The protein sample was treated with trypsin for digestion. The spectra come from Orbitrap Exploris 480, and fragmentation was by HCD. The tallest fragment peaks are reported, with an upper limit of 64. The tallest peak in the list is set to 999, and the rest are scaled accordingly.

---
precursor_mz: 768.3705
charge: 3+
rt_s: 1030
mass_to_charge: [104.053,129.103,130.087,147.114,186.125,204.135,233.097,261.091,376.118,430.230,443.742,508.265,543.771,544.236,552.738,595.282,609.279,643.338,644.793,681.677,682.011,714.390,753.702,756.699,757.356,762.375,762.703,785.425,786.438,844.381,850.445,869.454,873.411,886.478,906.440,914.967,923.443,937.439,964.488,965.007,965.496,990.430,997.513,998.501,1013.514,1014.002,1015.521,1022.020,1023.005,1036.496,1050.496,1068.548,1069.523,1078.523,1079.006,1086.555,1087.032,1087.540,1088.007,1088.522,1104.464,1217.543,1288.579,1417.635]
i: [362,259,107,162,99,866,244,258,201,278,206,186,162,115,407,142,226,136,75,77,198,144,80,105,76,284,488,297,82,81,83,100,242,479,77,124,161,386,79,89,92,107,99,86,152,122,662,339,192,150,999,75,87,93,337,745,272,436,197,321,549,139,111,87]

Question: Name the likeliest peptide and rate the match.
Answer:
#1 MEDVERETNLAETARQPEGK (prob. 99%)

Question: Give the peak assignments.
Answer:
104.053	immonium M
129.103	y1-H2O
130.087	y1-NH3
147.114	y1
186.125	y2-H2O
204.135	y2
233.097	a2
261.091	b2
376.118	b3
430.230	y4
443.742	y8^2
508.265	y9^2
543.771	y10^2
552.738	b9^2
609.279	b10^2
643.338	y17^3
644.793	b11^2
681.677	y18^3
714.390	y6
762.375	prec-H2O^3
762.703	prec-NH3^3
785.425	y7
850.445	y15^2
869.454	y8-NH3
873.411	b15^2
886.478	y8
906.440	y16-NH3^2
914.967	y16^2
937.439	b16^2
964.488	y17^2
990.430	b8
997.513	y9-H2O
998.501	y9-NH3
1013.514	y18-NH3^2
1015.521	y9
1022.020	y18^2
1050.496	b18^2
1068.548	y10-H2O
1069.523	y10-NH3
1079.006	b19^2
1086.555	y10
1104.464	b9
1217.543	b10
1288.579	b11
1417.635	b12